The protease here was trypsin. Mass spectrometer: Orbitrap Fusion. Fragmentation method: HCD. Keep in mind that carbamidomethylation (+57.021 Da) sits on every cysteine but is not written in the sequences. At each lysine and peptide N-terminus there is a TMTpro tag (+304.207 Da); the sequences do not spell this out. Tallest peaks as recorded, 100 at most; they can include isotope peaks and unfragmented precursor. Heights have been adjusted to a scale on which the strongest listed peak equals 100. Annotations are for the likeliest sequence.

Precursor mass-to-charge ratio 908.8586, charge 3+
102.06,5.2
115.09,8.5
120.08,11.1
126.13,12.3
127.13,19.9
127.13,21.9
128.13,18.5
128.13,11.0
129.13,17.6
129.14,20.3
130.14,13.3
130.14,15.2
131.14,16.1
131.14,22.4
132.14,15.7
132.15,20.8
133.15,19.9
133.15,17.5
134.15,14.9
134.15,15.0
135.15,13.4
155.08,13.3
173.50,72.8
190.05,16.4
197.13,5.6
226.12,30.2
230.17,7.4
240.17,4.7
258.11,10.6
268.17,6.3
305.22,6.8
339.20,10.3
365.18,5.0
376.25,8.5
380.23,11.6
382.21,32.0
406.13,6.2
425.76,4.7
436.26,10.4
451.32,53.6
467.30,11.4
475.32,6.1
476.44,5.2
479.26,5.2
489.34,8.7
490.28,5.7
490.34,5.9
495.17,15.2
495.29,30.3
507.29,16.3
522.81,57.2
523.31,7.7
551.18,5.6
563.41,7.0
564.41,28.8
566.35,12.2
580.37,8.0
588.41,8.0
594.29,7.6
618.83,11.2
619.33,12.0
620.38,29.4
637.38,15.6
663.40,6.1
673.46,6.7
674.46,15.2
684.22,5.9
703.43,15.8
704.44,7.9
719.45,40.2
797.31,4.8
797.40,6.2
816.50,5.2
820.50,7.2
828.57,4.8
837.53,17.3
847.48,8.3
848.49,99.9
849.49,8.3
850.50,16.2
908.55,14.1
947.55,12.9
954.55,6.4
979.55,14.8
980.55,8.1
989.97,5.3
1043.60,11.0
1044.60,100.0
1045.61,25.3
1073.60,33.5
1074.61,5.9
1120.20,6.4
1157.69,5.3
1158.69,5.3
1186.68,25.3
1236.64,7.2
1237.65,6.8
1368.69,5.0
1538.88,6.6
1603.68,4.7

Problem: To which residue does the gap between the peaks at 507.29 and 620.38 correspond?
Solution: The peaks are 113.09 apart, matching leucine or isoleucine (L/I) with residue mass 113.08.

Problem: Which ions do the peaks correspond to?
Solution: 1044.60 [y7]; 848.49 [b5]; 522.81 [y7++]; 451.32 [y1]; 719.45 [b4]; 1073.60 [b7]; 382.21 [internal-PGIN]; 495.29 [internal-PGINI]; 226.12 [internal-PQ]; 620.38 [b3]; 1045.61 [a7]; 1186.68 [b8]; 131.14 [reporter]; 127.13 [reporter]; 132.15 [reporter]; 129.14 [reporter]; 133.15 [reporter]; 127.13 [reporter]; 128.13 [reporter]; 129.13 [reporter]; 133.15 [reporter]; 507.29 [b2]; 850.50 [y5]; 131.14 [reporter]; 132.14 [reporter]; 637.38 [y3]; 130.14 [reporter]; 134.15 [reporter]; 134.15 [reporter]; 135.15 [reporter]; 155.08 [internal-PG]; 130.14 [reporter]; 947.55 [y6]; 126.13 [reporter]; 566.35 [y2]; 128.13 [reporter]; 436.26 [b1]; 339.20 [internal-PQI]; 849.49 [b5 13C]; 523.31 [y7++ 13C]; 594.29 [internal-PPNVAD]; 820.50 [a5]; 305.22 [tag ion]; 1538.88 [y12]; 268.17 [internal-IPG]; 1074.61 [b7 13C]; 1157.69 [y8]; 1158.69 [a8]; 479.26 [internal-PPNVA]; 102.06 [E immonium]; 425.76 [y5++]

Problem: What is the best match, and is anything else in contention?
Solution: MALVEPQIPGINIPPNVADK [0.99]

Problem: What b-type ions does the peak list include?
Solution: b1, b2, b3, b4, b5, b7 and b8.

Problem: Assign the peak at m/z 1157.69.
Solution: The signal at m/z 1157.69 is annotated y8: the last 8 residues (IPPNVADK), charge 1+.